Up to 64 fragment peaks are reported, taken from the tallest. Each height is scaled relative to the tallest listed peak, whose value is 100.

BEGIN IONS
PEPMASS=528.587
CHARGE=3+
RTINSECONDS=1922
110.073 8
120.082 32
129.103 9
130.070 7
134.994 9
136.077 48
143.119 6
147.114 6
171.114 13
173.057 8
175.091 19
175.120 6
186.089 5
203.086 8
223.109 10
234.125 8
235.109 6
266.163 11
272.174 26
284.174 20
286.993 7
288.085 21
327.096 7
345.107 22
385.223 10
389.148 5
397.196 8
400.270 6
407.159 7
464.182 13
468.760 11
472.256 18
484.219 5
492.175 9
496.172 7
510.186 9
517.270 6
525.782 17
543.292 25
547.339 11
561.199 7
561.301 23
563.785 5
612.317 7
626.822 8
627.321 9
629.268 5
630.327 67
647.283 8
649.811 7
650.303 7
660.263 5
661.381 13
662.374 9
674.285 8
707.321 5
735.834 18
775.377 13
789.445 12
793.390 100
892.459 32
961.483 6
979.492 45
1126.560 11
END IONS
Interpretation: IGN[Deamidated]GDFSVYSASTHK
Estimated probability: 99%
Chemical formula: C69H102N18O25 | Calculated monoisotopic mass: 1582.7264 Da | From protein: Hypoxia-inducible factor 1-alpha inhibitor (HIF1AN, Q9NWT6) | Location: 85-99 | Species: Homo sapiens | Measured neutral mass: 1582.739 Da | Order taken from the database: G4-D5
Assigned peaks: 110.073 imm. H, 120.082 imm. F, 129.103 y1-18, 136.077 imm. Y, 143.119 a2, 147.114 y1, 171.114 b2, 173.057 internal GN[Deamidated], 235.109 internal FS, 266.163 y2-18, 284.174 y2, 288.085 internal N[Deamidated]GD, 345.107 internal GN[Deamidated]GD, 385.223 y3, 397.196 y7^2+, 407.159 internal GDFS, 472.256 y4, 543.292 y5, 563.785 y10^2+, 612.317 y6-18, 630.327 y6, 649.811 y12^2+, 674.285 b7-18, 707.321 y13^2+, 735.834 y14^2+, 775.377 y7-18, 793.390 y7, 892.459 y8, 961.483 y9-18, 979.492 y9, 1126.560 y10

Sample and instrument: The material is from Homo sapiens. Fragmentation was done with HCD.